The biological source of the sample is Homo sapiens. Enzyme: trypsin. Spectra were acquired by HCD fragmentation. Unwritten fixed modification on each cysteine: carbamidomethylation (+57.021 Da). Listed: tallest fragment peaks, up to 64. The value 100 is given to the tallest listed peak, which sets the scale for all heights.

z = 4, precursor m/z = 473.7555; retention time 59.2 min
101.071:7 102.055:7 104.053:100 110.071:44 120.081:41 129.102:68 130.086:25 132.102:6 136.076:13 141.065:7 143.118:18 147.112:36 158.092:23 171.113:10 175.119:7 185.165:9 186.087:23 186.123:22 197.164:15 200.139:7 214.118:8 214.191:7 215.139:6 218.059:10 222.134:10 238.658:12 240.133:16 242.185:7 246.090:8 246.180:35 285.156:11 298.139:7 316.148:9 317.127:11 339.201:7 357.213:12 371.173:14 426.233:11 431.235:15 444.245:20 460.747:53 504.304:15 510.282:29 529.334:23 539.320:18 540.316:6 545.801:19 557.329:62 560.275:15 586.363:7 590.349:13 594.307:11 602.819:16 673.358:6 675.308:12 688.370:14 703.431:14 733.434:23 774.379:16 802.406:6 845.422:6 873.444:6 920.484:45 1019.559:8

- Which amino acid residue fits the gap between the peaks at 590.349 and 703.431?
  It works out to 113.082, which fits leucine or isoleucine (L/I) (residue mass 113.084).

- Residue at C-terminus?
  Residue: lysine (K).

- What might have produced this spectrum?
  KIDSLMNAVGCLKSEVK
Certainty: 99%

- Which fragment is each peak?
  104.05 imm M; 129.10 y(1)-18; 557.33 b(5); 460.75 y(8)(2+); 920.48 y(8); 147.11 y(1); 246.18 y(2); 510.28 y(9)(2+); 130.09 y(1)-17; 529.33 a(5); 186.09 int. NA; 158.09 int. NA-28; 444.25 b(4); 545.80 y(10)(2+); 143.12 int. AV-28; 539.32 b(5)-18; 602.82 y(11)(2+); 703.43 y(6); 688.37 b(6); 590.35 y(5); 357.21 b(3); 285.16 int. NAV; 426.23 b(4)-18; 594.31 y(11)-17(2+); 317.13 int. MNA; 218.06 int. GC; 171.11 int. AV; 316.15 int. IDS; 1019.56 y(9); 246.09 int. MN; 298.14 int. IDS-18; 102.06 imm E; 242.19 b(2); 214.19 a(2); 339.20 b(3)-18; 873.44 b(8); 802.41 b(7)
Likely interfering peptide: IRPHIFFDDHMFHIEGAQR (5+, m/z 474.04): 175.12 y(1); 431.24 y(4); 504.30 b(4); 560.28 y(5); 673.36 y(6)